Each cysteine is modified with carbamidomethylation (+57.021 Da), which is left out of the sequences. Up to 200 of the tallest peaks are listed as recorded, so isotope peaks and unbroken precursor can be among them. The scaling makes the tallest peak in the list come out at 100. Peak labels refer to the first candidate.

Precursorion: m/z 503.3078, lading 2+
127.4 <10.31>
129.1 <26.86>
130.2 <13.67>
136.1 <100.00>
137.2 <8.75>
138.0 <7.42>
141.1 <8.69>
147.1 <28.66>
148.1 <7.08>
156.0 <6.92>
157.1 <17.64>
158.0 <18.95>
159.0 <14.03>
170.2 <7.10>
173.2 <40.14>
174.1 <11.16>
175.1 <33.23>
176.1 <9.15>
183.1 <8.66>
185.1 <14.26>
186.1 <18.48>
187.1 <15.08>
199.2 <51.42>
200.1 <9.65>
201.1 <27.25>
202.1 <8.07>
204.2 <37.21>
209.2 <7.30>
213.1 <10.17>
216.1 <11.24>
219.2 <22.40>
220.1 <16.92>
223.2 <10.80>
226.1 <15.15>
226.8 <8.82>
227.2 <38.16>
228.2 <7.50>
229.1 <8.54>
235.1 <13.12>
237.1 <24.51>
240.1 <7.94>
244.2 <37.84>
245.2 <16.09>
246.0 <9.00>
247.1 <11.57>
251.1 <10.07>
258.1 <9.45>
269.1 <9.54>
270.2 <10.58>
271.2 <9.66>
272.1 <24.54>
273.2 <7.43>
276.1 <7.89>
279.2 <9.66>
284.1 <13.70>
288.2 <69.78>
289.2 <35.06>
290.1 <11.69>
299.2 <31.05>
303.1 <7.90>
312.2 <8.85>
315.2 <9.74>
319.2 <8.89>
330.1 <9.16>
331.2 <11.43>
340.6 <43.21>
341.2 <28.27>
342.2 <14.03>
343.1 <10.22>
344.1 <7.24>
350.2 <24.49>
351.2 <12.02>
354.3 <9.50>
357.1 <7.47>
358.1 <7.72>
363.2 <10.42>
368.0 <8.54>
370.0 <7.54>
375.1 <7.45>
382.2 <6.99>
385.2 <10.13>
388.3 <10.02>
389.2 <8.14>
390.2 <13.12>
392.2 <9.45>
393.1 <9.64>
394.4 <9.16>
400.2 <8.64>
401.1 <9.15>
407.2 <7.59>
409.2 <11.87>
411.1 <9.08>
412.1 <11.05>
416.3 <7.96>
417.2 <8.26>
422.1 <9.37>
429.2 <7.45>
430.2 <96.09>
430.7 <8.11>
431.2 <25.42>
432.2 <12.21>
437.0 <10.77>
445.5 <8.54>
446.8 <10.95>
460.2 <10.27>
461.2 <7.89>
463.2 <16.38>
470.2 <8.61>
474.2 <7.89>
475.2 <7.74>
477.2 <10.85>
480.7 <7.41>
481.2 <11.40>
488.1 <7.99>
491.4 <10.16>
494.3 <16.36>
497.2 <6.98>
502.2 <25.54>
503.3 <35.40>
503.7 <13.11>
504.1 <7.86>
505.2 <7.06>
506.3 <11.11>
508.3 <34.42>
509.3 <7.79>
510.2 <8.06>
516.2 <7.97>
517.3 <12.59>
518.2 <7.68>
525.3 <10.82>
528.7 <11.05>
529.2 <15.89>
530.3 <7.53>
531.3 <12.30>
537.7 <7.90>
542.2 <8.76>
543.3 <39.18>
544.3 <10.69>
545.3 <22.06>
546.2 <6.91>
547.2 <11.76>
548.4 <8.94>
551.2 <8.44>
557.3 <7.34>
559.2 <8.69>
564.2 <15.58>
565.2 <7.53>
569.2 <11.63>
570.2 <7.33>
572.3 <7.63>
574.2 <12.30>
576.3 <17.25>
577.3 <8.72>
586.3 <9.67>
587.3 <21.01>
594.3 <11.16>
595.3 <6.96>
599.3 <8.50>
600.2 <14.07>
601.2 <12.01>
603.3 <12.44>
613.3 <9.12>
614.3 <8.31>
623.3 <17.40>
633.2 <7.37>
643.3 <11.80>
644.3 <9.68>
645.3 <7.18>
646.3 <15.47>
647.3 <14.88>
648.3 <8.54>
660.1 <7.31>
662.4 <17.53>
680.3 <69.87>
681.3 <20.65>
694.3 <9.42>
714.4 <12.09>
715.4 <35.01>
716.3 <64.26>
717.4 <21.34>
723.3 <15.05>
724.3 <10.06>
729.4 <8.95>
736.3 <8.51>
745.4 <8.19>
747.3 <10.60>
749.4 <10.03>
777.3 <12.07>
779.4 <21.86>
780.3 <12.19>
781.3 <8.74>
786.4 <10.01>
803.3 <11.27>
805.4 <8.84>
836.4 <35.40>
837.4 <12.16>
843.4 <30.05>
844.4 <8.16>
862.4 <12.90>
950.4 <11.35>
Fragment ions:
m/z 147.1: y1
m/z 204.2: y2
m/z 430.2: y4
m/z 543.3: y5
m/z 680.3: y6
m/z 340.6: y6++
m/z 779.4: y7
m/z 227.2: b2
m/z 463.2: b4
m/z 576.3: b5
m/z 129.1: y1-H2O
m/z 209.2: b2-H2O
m/z 199.2: a2
m/z 494.3: prec-H2O++
m/z 544.3: y5 isotope
m/z 577.3: b5 isotope
m/z 681.3: y6 isotope
m/z 780.3: y7 isotope
Proposed peptide: LIVHLPEGK
Assignment confidence: firm, 99%
Competing matches: none
Formula: C47H80N12O12
Precursor mass error: -0.8 ppm
Intensity explained: 19%
Bonds covered: 6 of 8
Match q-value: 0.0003
From protein: DegT/DnrJ/EryC1/StrS aminotransferase (Tery_4955, Q10V55)
Location: 296-304
Order not fixed by the main ion series: P6-E7

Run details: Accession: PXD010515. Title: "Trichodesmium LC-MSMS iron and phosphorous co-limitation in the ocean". Material from Trichodesmium erythraeum IMS101 was analysed. Digested with trypsin. MS used: Orbitrap Fusion. Fragments were measured at unit resolution, so match them within 0.5 m/z.